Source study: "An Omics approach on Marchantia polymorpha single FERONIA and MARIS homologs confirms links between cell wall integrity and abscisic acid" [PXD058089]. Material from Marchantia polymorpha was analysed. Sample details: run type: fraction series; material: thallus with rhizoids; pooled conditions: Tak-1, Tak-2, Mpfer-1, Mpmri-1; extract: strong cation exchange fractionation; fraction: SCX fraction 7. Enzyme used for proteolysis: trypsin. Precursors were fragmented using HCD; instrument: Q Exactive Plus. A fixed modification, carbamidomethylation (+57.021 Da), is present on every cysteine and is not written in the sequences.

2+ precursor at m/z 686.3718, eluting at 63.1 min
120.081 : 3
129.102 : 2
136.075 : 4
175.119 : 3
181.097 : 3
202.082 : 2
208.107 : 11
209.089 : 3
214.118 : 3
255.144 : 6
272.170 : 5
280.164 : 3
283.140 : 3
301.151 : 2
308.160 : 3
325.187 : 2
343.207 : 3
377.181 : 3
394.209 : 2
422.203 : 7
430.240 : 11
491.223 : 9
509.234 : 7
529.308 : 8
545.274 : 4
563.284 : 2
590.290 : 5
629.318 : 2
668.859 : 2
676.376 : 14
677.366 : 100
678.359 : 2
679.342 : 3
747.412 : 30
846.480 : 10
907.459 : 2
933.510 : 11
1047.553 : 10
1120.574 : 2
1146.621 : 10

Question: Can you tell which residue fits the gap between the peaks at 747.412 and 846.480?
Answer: Gap 99.068: valine (V), residue mass 99.068.

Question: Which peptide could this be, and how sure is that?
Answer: QPVNSVAFVSAPR
Estimated confidence: 0.99
Runners-up: n/a

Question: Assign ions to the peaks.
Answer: y1+ 175.119; y2+ 272.170; y3+ 343.207; y4+ 430.240; y5+ 529.308; y6+ 676.376; y7+ 747.412; y8+ 846.480; y9+ 933.510; y10+ 1047.553; y11+ 1146.621; b3+ 325.187; y2-NH3+ 255.144; b2-H2O+ 208.107; b2-NH3+ 209.089; b3-NH3+ 308.160; b4-NH3+ 422.203; b5-NH3+ 509.234; b7-H2O+ 678.359; b7-NH3+ 679.342; prec-H2O++ 677.366; internal NS 202.082; internal VN 214.118; internal VNS-H2O 283.140; internal VNS 301.151; F immonium 120.081

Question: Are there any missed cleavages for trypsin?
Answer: The peptide contains none.

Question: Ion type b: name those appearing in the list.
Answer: b3.